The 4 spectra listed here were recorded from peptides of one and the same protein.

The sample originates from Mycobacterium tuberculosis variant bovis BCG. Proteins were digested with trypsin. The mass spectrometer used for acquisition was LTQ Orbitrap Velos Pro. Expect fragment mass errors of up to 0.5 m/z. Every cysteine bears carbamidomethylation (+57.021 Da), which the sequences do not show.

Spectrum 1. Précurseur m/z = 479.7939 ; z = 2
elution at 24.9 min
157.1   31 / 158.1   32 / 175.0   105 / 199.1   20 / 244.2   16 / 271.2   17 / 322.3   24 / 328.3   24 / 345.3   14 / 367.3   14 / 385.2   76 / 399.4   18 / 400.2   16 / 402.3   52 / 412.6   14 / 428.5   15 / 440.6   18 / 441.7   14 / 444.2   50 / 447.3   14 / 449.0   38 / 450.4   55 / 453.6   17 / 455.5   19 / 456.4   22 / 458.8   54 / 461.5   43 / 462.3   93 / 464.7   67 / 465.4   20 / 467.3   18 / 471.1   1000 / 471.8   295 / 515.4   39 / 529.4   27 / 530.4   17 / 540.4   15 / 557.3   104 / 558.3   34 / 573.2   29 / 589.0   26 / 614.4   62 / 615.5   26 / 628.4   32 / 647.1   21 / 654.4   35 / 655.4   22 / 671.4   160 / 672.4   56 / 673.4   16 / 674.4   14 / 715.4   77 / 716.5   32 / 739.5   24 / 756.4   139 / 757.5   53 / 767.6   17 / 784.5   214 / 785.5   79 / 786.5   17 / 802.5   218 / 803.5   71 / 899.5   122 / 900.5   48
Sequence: RSSLIGGIR, probability 0.99
Peak annotations:
157.1	y1-H2O
158.1	y1-NH3
175.0	y1
328.3	y3-NH3
385.2	y4-NH3
402.3	y4
444.2	b4
471.1	prec-H2O++
515.4	y5
557.3	b5
558.3	b5 isotope
614.4	b6
615.5	b6 isotope
628.4	y6
654.4	b7-NH3
671.4	b7
672.4	b7 isotope
715.4	y7
716.5	y7 isotope
756.4	a8
784.5	b8
802.5	y8
803.5	y8 isotope

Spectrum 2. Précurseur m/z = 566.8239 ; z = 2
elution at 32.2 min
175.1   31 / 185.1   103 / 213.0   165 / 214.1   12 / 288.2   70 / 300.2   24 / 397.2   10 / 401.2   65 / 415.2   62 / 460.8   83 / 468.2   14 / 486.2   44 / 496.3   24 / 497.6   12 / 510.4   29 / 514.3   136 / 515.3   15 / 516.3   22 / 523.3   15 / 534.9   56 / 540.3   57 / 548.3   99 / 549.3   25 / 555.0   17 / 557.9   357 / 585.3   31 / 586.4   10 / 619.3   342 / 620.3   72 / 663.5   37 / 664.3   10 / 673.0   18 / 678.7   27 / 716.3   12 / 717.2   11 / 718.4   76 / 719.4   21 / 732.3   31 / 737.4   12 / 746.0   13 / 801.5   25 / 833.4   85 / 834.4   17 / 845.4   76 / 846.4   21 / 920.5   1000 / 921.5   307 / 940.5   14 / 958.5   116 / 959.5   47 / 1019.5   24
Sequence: IVSDVAM[Oxidation]ILR, probability 0.99
Peak annotations:
175.1	y1
185.1	a2
213.0	b2
288.2	y2
300.2	b3
397.2	b4-H2O
401.2	y3
415.2	b4
460.8	y8++
486.2	a5
496.3	b5-H2O
510.4	y9++
514.3	b5
515.3	b5 isotope
548.3	y4
549.3	y4 isotope
557.9	prec-H2O++
585.3	b6
586.4	b6 isotope
619.3	y5
620.3	y5 isotope
718.4	y6
719.4	y6 isotope
732.3	b7
833.4	y7
834.4	y7 isotope
845.4	b8
846.4	b8 isotope
920.5	y8
921.5	y8 isotope
940.5	b9-H2O
958.5	b9
959.5	b9 isotope
1019.5	y9

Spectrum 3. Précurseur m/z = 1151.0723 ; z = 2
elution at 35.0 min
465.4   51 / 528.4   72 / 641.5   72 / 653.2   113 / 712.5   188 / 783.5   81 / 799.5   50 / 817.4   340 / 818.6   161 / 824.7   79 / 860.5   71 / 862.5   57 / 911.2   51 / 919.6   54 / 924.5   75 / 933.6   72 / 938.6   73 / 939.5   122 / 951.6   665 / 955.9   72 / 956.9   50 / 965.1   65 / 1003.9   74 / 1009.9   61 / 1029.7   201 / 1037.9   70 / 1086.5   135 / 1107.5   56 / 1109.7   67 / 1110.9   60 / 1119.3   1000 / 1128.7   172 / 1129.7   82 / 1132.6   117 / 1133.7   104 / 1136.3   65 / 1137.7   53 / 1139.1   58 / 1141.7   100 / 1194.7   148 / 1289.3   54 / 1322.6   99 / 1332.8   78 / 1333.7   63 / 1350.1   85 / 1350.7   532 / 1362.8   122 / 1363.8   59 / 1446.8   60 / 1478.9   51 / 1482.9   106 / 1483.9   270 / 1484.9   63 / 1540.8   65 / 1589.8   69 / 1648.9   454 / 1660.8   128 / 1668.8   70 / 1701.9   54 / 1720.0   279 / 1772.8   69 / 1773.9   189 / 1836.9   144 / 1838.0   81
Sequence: [Acetyl]-SNPIQAPDGGQGWPAAALGPAQR, probability 0.99
Peak annotations:
528.4	y5
641.5	y6
653.2	b6
712.5	y7
783.5	y8
860.5	y18++
924.5	y19++
933.6	y10-H2O
951.6	y10
1029.7	y21++
1086.5	y22++
1107.5	b11
1137.7	y11
1194.7	y12
1322.6	y13
1332.8	b13-H2O
1350.7	b13
1362.8	y14-NH3
1363.8	y14-NH3 isotope
1589.8	b16
1648.9	y17
1660.8	b17
1701.9	y18-H2O
1720.0	y18
1773.9	b18

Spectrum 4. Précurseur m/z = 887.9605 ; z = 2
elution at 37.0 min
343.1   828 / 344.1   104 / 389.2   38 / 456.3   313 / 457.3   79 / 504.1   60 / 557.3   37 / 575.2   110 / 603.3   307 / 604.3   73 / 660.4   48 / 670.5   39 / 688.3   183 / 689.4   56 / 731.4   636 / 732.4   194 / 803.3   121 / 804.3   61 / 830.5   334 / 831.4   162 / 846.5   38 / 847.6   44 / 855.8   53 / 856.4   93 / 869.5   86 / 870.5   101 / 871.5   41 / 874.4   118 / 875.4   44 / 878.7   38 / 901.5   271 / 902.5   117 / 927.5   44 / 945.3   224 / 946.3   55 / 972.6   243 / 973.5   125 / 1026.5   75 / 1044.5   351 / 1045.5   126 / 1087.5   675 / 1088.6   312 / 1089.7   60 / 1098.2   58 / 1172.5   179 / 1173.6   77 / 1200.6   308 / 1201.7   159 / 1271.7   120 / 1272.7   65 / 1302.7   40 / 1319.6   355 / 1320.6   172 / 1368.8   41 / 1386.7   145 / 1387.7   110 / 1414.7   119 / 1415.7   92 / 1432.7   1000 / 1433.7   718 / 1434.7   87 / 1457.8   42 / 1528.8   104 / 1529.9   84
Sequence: VM[Oxidation]AADAIDAAVQFIPAR, probability 0.99
Peak annotations:
343.1	y3
389.2	b4
456.3	y4
457.3	y4 isotope
504.1	b5
557.3	b6-H2O
575.2	b6
603.3	y5
604.3	y5 isotope
660.4	a7
688.3	b7
689.4	b7 isotope
731.4	y6
732.4	y6 isotope
803.3	b8
804.3	b8 isotope
830.5	y7
831.4	y7 isotope
856.4	b9-H2O
874.4	b9
875.4	b9 isotope
901.5	y8
902.5	y8 isotope
927.5	b10-H2O
945.3	b10
946.3	b10 isotope
972.6	y9
973.5	y9 isotope
1026.5	b11-H2O
1044.5	b11
1045.5	b11 isotope
1087.5	y10
1088.6	y10 isotope
1172.5	b12
1173.6	b12 isotope
1200.6	y11
1201.7	y11 isotope
1271.7	y12
1272.7	y12 isotope
1319.6	b13
1320.6	b13 isotope
1368.8	y13-H2O
1386.7	y13
1387.7	y13 isotope
1414.7	b14-H2O
1432.7	b14
1433.7	b14 isotope
1457.8	y14
1528.8	y15
1529.9	y15 isotope

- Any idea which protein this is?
  Glycerol-3-phosphate dehydrogenase 2 (glpD2, P9WN79).

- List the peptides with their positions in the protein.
  SNPIQAPDGGQGWPAAALGPAQR (2-24), RSSLIGGIR (170-178), IVSDVAMILR (279-288), VMAADAIDAAVQFIPAR (393-409).

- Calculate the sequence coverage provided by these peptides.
  59 of 585 amino acid residues (10%).